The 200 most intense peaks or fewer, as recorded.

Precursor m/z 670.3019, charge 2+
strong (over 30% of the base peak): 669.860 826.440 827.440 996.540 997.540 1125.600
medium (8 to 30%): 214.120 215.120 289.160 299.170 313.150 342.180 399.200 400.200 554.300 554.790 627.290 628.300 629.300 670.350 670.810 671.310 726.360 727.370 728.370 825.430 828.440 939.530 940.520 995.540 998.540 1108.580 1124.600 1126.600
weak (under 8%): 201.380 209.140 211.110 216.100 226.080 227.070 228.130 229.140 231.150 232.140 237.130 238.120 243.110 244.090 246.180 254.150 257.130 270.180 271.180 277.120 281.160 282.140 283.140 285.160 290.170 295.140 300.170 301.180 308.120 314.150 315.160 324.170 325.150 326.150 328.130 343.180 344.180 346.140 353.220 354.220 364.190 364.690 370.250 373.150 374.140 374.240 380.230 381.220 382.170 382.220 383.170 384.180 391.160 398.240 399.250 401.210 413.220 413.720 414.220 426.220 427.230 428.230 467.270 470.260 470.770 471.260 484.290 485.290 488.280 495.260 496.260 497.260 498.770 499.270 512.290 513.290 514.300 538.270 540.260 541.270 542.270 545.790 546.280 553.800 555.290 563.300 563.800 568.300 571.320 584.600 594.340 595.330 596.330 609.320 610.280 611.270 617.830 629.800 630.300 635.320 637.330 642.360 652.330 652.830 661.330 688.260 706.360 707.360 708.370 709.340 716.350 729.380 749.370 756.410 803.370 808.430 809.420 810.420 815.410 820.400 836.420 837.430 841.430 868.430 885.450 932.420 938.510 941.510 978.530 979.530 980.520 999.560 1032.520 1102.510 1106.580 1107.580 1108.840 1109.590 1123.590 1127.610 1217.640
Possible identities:
1. QDFENAM[Oxidation]NQVK - 85%
Molecular formula: C55H86N16O21S; Calculated mass: 1338.5874 Da; Precursor error: +1.4 ppm; Matched intensity: 4%; Backbone bonds with an ion: 8 of 10; Source protein: Enoyl-CoA delta isomerase 2 (Eci2, Q5XIC0); Position in protein: 39-49; Organism: Rattus norvegicus; Measured neutral mass: 1338.589 Da; Specificity: one end was not made by the enzyme; Residues the ladder does not order: Q1-D2, V10-K11
Peak labels: 216.100 a2, 226.080 b2-H2O, 227.070 b2-NH3, 244.090 b2, 246.180 y2, 373.150 b3-H2O, 374.140 b3-NH3, 374.240 y3, 391.160 b3, 471.260 y4-NH3, 488.280 y4, 571.320 y5-CH4SO, 635.320 y5, 688.260 b6-NH3, 706.360 y6, 707.360 y6+i, 803.370 y7-NH3, 820.400 y7, 932.420 y8-NH3

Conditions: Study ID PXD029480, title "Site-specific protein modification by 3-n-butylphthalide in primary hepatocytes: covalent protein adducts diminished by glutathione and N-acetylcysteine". The sample was taken from Rattus norvegicus. The study compares the hepatotoxicity of 3-n-butylphthalide and its major metabolites in primary human and rat hepatocytes, and maps covalent protein adducts formed by the reactive metabolite 3-OH-NBP. It also tests whether glutathione or N-acetylcysteine reduces these adducts. The single deposited run appears to be a control sample from rat hepatocytes. Peptides were generated by digestion with trypsin. Spectra from Q Exactive HF-X.